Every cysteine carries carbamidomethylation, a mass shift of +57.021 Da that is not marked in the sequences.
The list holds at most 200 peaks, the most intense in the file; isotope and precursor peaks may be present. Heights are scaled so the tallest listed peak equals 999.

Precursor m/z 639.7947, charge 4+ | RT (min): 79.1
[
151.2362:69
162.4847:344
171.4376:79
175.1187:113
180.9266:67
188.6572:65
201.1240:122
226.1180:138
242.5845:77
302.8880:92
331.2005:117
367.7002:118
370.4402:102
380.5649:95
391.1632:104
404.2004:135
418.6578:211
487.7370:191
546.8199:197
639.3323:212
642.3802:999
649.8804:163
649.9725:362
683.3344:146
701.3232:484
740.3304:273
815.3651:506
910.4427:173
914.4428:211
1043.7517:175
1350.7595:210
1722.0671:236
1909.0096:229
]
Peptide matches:
1. DKM[Oxidation]GGHSLGYGFVNYVNPNDAER (90%)
Modifications: oxidation on M3 | Precursor mass error: -0.1 ppm | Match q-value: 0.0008
Fragment matches: 175.1187 [y1] | 226.1180 [b2-H2O] | 391.1632 [b3] | 701.3232 [y6] | 740.3304 [b14^2] | 815.3651 [y7] | 914.4428 [y8]

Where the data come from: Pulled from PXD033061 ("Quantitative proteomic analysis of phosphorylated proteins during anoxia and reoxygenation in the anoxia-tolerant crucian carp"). The sample material stems from Carassius carassius. Sample conditions: material: brain; extract: phosphopeptides (TiO2 enrichment). Digestion enzyme: trypsin. The instrument used was Q Exactive.